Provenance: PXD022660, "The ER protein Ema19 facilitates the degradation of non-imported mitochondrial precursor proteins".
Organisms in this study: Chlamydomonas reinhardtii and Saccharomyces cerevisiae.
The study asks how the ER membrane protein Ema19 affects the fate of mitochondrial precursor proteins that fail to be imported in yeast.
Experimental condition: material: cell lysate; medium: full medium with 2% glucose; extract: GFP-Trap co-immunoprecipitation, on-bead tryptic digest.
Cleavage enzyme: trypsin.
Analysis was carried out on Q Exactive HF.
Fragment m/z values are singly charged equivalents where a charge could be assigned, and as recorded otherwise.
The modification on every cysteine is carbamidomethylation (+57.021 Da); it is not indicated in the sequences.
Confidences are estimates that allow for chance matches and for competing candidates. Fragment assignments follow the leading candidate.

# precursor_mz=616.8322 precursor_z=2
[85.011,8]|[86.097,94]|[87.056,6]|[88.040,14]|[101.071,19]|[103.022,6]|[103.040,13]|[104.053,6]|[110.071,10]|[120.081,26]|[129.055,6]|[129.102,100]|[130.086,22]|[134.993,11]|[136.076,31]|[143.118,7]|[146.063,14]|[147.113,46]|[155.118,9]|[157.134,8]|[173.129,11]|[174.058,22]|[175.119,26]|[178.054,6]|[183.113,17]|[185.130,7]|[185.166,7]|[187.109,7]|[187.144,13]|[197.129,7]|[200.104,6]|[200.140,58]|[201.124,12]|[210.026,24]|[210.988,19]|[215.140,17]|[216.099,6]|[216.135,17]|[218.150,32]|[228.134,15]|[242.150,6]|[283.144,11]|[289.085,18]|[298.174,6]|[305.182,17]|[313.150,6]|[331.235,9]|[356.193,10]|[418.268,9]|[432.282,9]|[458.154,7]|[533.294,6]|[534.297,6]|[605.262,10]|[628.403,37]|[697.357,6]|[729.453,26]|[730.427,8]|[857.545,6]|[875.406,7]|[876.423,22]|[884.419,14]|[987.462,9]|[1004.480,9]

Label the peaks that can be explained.
  147.113 y1
  218.150 y2
  331.235 y3
  432.282 y4
  628.403 y6
  729.453 y7
  857.545 y8
  174.058 b1
  289.085 b2
  605.262 b5
  129.102 y1-H2O
  130.086 y1-NH3
  200.140 y2-H2O
  201.124 y2-NH3
  884.419 b8-H2O
  146.063 a1
  298.174 int TPV
  86.097 imm L/I
  88.040 imm D
  104.053 imm M

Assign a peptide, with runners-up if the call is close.
(ac)-MDSKTPVTLAK [near certain, 99%]